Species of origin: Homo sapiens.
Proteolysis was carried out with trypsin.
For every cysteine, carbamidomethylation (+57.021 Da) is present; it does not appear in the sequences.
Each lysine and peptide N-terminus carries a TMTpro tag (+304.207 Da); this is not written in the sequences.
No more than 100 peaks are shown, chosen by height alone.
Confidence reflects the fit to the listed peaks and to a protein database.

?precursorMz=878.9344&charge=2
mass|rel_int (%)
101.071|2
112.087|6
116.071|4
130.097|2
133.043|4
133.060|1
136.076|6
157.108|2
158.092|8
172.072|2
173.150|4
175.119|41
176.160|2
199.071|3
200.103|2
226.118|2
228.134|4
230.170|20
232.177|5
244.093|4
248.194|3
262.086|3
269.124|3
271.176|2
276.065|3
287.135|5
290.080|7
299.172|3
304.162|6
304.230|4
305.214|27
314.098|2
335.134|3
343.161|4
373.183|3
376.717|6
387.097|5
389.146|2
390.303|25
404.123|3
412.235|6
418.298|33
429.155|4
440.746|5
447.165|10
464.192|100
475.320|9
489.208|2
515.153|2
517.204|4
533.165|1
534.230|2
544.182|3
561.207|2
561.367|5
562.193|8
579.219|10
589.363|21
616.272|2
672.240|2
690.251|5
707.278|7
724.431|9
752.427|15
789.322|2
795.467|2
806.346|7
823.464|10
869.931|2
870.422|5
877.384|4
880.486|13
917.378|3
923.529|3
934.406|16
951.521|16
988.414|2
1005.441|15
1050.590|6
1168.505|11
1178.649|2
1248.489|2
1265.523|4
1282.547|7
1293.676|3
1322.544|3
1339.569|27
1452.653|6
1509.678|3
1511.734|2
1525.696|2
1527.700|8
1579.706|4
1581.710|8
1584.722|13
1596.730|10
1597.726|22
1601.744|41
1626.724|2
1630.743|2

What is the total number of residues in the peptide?
Number of residues: 13.

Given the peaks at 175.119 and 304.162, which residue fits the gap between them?
The distance between the peaks is 129.043, which fits the residue mass of glutamate (E), 129.043.

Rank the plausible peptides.
LGNYAGAVQDCER, probability 99%

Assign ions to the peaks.
Imm-Q (101.071) | Imm-R-NH3 (112.087) | Imm-C(cam) (133.043) | Imm-Y (136.076) | y1-H2O (157.108) | y1-NH3 (158.092) | int(GN) (172.072) | y1 (175.119) | int(AGA) (200.103) | int(VQ) (228.134) | int(QD) (244.093) | int(CE-CO) (262.086) | int(DC) (276.065) | y2-NH3 (287.135) | int(CE) (290.080) | int(AVQ) (299.172) | y2 (304.162) | intact tag (305.214) | int(GNY) (335.134) | int(VQD) (343.161) | a1 (390.303) | int(QDC) (404.123) | b1 (418.298) | y3-NH3 (447.165) | y3 (464.192) | b2 (475.320) | int(QDCE) (533.165) | y4-H2O (561.207) | a3 (561.367) | y4-NH3 (562.193) | y4 (579.219) | b3 (589.363) | y5-NH3 (690.251) | y5 (707.278) | a4 (724.431) | b4 (752.427) | y6-NH3 (789.322) | a5 (795.467) | y6 (806.346) | b5 (823.464) | prec-H2O++ (869.931) | prec-NH3++ (870.422) | y8-NH3 (917.378) | a7 (923.529) | y8 (934.406) | b7 (951.521) | y9-NH3 (988.414) | y9 (1005.441) | b8 (1050.590) | y10 (1168.505) | b9 (1178.649) | y11-NH3 (1265.523) | y11 (1282.547) | b10 (1293.676) | y12-NH3 (1322.544) | y12 (1339.569)

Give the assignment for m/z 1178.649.
m/z 1178.649 is identified as b9, representing the first 9 residues (LGNYAGAVQ), charge 1+.

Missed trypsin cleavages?
Missed sites: 0.

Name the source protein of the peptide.
Small glutamine-rich tetratricopeptide repeat-containing protein alpha (SGTA, O43765), residues 138 to 150.